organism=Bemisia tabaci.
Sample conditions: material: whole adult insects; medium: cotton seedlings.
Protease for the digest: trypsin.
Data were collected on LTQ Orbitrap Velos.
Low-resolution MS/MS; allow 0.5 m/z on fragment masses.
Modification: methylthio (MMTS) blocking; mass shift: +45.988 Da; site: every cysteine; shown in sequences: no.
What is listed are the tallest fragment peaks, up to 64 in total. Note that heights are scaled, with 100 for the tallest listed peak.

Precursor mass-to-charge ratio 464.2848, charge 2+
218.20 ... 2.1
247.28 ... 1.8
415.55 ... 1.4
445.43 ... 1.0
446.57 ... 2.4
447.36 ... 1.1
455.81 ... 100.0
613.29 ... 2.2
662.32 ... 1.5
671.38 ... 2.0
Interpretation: QKGAVTPVK [tentative, 60%]
Measured neutral mass: 926.555 Da
Peak identities: none made